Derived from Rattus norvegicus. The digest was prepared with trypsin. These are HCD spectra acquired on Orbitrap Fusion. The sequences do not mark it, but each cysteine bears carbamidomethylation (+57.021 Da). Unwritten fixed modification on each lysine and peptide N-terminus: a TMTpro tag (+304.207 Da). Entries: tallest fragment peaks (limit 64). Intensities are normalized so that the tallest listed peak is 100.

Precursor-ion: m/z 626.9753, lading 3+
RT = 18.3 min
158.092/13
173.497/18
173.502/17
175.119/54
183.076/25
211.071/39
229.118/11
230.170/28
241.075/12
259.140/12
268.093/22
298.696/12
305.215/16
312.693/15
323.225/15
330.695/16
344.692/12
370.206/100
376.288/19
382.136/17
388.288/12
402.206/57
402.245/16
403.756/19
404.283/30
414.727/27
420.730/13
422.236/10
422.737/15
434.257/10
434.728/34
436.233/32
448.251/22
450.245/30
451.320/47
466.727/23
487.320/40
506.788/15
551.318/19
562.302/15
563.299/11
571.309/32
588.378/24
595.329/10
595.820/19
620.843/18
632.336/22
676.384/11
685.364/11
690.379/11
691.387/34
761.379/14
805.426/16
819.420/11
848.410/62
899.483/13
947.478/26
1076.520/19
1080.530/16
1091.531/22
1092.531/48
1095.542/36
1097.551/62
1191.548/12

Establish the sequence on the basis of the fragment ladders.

Taking the precursor at m/z 626.9753 with its charge of 3+, we get a neutral mass of 1877.904 Da.

Stepping through the y ions from the C-terminus, beginning from water plus a proton (19.018):
y1 175.119: +156.101 = R
y3 402.245: +227.126 = possibly A + R, or L/I + N, or Q + V
y5 632.336: +230.091 = possibly E + T, or M + V
y6 761.379: +129.043 = E
y7 848.410: +87.031 = S
y8 947.478: +99.068 = V
y9 1076.520: +129.042 = E
y10 1191.548: +115.028 = D
Last y ion to MH+: 687.36 = a gap that this step does not resolve

Start at 1.007 (a proton) and follow the b series from the N-terminus:
b1 404.283: +403.276 = V with the terminal +304.21
b2 551.318: +147.035 = M(+15.99)

b 551.318 plus y 1191.548 differs from the neutral mass plus two protons by 137.05 = H

Result: VM[Oxidation]HDEVSE(230.091 Da)(227.126 Da)R, incomplete where a mass is shown.

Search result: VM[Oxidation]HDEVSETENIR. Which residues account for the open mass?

Gap 230.091 -> TE (230.090)
Gap 227.126 -> NI (227.127)
Whole peptide: calculated 1877.911 Da, measured 1877.904.

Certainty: 99%
Ions assigned: {"y1-NH3": 158.092, "y1": 175.119, "intact tag": 305.215, "b3++": 344.692, "a1": 376.288, "int HDE": 382.136, "b4++": 402.206, "y3": 402.245, "b1": 404.283, "b5++": 466.727, "b2-CH4SO": 487.320, "b2": 551.318, "y5": 632.336, "y6": 761.379, "y7": 848.410, "y8": 947.478, "y9": 1076.520, "y10": 1191.548}